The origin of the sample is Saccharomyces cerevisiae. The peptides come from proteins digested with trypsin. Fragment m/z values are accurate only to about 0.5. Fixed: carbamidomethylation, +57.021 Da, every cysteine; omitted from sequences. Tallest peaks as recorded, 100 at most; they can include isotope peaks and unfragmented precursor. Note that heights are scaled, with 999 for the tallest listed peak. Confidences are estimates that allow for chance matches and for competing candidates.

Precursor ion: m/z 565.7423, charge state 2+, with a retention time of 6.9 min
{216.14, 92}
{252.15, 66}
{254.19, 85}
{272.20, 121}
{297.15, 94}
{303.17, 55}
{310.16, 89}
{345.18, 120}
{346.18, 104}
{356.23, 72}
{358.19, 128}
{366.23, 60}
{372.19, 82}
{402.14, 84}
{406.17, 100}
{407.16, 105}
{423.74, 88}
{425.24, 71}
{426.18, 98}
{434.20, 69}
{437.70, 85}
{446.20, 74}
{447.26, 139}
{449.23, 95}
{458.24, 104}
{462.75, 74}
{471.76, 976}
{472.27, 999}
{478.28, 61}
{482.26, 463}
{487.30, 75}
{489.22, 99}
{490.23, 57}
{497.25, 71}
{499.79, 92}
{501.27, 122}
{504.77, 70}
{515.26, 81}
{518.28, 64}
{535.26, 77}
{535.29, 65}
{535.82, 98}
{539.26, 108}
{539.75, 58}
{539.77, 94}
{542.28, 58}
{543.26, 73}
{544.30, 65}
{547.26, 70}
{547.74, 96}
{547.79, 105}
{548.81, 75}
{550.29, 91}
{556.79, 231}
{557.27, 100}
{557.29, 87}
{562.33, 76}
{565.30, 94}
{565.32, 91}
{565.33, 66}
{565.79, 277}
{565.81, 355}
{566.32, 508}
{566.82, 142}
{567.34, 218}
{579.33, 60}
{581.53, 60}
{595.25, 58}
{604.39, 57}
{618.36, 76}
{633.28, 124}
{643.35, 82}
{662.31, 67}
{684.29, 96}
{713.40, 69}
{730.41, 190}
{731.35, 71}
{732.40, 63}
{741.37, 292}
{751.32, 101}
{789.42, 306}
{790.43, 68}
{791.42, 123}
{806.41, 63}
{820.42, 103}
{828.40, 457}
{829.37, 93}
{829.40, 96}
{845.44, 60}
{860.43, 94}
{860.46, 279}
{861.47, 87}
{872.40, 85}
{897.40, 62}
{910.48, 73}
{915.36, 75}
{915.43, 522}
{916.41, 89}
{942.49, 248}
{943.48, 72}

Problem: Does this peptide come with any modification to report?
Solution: None to report.

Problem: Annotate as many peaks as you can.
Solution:
- y8, 915.43
- y4, 482.26
- y7, 828.40
- y6, 741.37
- p-H2O^2+, 556.79
- y8^2+, 458.24
- y7 M+1, 829.37
- b2, 216.14
- b5, 550.29
- y8 M+1, 916.41
- b4-H2O, 372.19
- y9^2+, 515.26
- y3, 425.24
- y8-H2O, 897.40
- b3, 303.17

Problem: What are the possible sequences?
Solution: TNSSCVGYDK (99%)